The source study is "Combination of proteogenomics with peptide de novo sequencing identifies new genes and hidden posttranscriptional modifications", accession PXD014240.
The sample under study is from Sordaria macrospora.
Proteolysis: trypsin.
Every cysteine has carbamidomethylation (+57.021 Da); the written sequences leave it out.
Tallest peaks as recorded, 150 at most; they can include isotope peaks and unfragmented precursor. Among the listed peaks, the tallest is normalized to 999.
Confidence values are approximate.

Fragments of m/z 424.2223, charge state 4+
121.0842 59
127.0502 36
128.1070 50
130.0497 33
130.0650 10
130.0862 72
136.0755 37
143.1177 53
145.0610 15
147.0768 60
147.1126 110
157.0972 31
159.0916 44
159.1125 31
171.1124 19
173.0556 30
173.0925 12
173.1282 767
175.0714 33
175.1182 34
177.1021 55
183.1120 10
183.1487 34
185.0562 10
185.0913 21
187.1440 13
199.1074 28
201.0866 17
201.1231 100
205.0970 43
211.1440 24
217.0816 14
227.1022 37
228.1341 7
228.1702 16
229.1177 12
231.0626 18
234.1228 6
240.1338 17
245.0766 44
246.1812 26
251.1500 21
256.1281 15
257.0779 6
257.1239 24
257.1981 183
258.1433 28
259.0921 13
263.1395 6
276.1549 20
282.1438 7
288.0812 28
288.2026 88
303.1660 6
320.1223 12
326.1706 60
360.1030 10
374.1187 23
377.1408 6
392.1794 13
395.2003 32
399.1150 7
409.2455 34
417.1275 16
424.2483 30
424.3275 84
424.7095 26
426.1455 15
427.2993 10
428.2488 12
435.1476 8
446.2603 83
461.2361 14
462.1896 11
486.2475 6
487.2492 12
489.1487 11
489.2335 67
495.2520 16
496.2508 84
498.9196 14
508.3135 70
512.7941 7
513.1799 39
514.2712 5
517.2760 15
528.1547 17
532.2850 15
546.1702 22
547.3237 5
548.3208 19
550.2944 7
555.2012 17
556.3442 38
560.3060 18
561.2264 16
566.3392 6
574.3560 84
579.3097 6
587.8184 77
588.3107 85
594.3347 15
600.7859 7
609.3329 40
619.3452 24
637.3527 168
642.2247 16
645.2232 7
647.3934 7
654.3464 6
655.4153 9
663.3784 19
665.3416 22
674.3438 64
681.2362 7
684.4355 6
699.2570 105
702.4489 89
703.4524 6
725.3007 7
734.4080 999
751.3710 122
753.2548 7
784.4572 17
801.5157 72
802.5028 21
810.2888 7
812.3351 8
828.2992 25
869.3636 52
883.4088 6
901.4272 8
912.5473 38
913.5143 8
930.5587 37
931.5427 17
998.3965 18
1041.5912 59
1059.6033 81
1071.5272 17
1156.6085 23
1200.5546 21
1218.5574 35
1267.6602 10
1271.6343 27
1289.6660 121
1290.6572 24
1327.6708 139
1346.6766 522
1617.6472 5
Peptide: SIFGDDEEVKKGLEK
Chance of being right: 0.99
Monoisotopic mass: 1692.8570 Da
Share of listed intensity explained: 37%
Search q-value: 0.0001
From protein: Leukotriene A-4 hydrolase homolog (SMACR_09169, A0A8S9A0X3)
Protein positions: 760-774
Species: Sordaria macrospora
Neutral mass: 1692.860 Da
Stretches of unproven order: S1-I2, G12-L13
Matched peaks: 130.0862 y1-NH3 | 147.1126 y1 | 173.1282 a2 | 183.1120 b2-H2O | 201.1231 b2 | 258.1433 y2-H2O | 276.1549 y2 | 288.0812 int GDD | 320.1223 int FGD | 360.1030 int DDE | 374.1187 int DEE | 417.1275 int GDDE | 427.2993 int KKGL | 428.2488 y4-H2O | 435.1476 int FGDD | 446.2603 y4 | 489.1487 int DDEE | 556.3442 y5-H2O | 574.3560 y5 | 579.3097 y10-NH3++ | 587.8184 y10++ | 684.4355 y6-H2O | 702.4489 y6 | 703.4524 y6 M+1 | 801.5157 y7 | 912.5473 y8-H2O | 930.5587 y8 | 1041.5912 y9-H2O | 1059.6033 y9 | 1156.6085 y10-H2O | 1271.6343 y11-H2O | 1289.6660 y11 | 1346.6766 y12
Further peaks fit a co-eluting peptide: IHPTTIITGYR (3+), giving 175.1182 y1 | 251.1500 b2 | 395.2003 y3 | 496.2508 y4 | 550.2944 b5 | 609.3329 y5 | 663.3784 b6